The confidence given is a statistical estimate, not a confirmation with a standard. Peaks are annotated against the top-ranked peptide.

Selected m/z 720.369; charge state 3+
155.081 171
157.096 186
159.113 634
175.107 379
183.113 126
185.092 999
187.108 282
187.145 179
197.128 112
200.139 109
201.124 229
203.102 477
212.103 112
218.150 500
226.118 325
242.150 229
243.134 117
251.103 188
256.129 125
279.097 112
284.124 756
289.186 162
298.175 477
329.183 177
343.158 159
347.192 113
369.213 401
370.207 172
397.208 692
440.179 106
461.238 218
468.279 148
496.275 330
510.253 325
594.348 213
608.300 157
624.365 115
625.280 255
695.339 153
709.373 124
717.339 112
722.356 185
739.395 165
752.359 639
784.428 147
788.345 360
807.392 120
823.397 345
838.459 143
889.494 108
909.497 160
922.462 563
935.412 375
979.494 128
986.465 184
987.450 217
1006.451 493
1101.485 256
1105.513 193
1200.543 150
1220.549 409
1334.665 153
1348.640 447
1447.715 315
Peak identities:
ion	m/z
y(2)+ +AK	218.15
y(3)+ +E	347.19
y(4)+ +Y	510.25
y(5)+ +D	625.28
y(6)+ +Y	788.35
y(7)+ +F	935.41
y(8)+ +A	1006.45
y(9)+ +V	1105.51
y(10)+ +D	1220.55
y(11)+ +K	1348.64
y(12)+ +V	1447.72
y(16)++	922.46
b(2)+ +TT	203.10
y(2)-H2O+	200.14
y(2)-NH3+	201.12
y(3)-H2O+	329.18
b(2)-H2O+	185.09
b(3)-H2O+	298.18
a(2)+	175.11
int(PG)	155.08
int(EI)	243.13
int(YD-CO)	251.10
int(YD)	279.10
int(PGE)	284.12
int(TLPG)	369.21
int(LPGE)	397.21
int(PGEIV)	496.28
Possible peptides:
#1 TTLPGEIVKDVAFYDYEAK [0.99]
PTMs: none
Explained intensity: 58%
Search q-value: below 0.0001
Protein match: D-alanine--D-alanine ligase (ddl, P95803)
Position in protein: 229-247
Taxon: Streptococcus mutans
Residues the ladder does not order: P4-I7, A18-K19
Likely interfering peptide: SVDSSIQIQVDYAGSFGDAAK (3+, m/z 720.01): b(2)+ 187.11, y(3)+ 289.19, y(5)+ 461.24, y(6)+ 608.30, y(7)+ 695.34, b(7)+ 717.34, y(8)+ 752.36, y(9)+ 823.40, y(11)+ 1101.49

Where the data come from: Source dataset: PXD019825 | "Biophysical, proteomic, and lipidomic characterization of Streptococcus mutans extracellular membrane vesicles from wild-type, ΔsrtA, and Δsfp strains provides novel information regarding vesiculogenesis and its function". Sample from Streptococcus mutans serotype C. Sample conditions: material: cytoplasmic membrane; medium: Terleckyj defined medium; genotype: srtA deletion. The protease here was trypsin. Data were collected on Q Exactive HF.